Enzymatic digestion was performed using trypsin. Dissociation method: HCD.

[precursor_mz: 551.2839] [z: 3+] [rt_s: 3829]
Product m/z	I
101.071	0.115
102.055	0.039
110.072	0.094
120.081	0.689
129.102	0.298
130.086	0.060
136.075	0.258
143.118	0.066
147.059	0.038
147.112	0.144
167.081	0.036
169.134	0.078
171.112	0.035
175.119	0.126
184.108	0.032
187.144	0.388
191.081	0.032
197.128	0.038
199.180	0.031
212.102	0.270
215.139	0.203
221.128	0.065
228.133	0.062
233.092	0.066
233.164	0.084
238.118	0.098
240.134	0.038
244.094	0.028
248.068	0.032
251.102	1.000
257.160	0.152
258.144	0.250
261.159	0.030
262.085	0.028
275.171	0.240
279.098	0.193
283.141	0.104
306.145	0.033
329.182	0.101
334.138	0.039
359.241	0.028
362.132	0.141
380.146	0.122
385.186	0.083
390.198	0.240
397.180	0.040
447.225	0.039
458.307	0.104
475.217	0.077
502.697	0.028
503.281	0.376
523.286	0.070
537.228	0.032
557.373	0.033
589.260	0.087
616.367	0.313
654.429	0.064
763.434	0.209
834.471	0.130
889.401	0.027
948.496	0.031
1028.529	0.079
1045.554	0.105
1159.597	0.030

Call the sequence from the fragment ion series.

For precursor m/z 551.2839 and charge 3+: neutral mass 1650.830 Da.

y-ion series, C-terminus onward, starting at 19.018 (water plus a proton):
y1 147.112: +128.094 = K
y2 275.171: +128.059 = Q
y3 390.198: +115.027 = D
y4 503.281: +113.083 = L/I
y5 616.367: +113.086 = L/I
y6 763.434: +147.067 = F
y7 834.471: +71.037 = A
y9 1045.554: +211.083 = a gap that may be N + P (this step gives no order)
y10 1159.597: +114.043 = N
Mass difference, last y ion to MH+: 492.24 = a gap of unknown composition

Start at 1.007 (a proton) and follow the b series from the N-terminus:
b2 279.098: +278.091 = a gap that may be D + Y, or F + M, or M + M(+15.99) (this step gives no order)
b3 380.146: +101.048 = T
b 889.401: +509.255 = a gap of unknown composition

Between the cleavages of b 380.146 and y 1159.597, by the precursor mass: 113.10 = L/I

Together the steps give {278.091}TLN{211.083}AFLLDQK, with each open stretch written as its mass. Each L may be isoleucine.

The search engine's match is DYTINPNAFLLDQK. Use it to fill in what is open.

Gap 278.091 -> DY (278.090)
Gap 211.083 -> PN (211.096)
Whole peptide: calculated 1650.825 Da, measured 1650.830.

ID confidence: almost certain
Interpreted peaks: Q immonium 101.071, F immonium 120.081, y1-H2O 129.102, y1-NH3 130.086, Y immonium 136.075, y1 147.112, internal NP-CO 184.108, internal TI-CO 187.144, internal TI-H2O 197.128, internal NP 212.102, internal TI 215.139, internal IN 228.133, internal FL-CO 233.164, internal DQ 244.094, a2 251.102, y2-H2O 257.160, y2-NH3 258.144, internal FL 261.159, y2 275.171, b2 279.098, internal PNA 283.141, internal TIN 329.182, b3-H2O 362.132, b3 380.146, y3 390.198, internal NPNA 397.180, b4-H2O 475.217, y4 503.281, y9^2+ 523.286, b5-H2O 589.260, y5 616.367, y6 763.434, y7 834.471, b8 889.401, y9-NH3 1028.529, y9 1045.554, y10 1159.597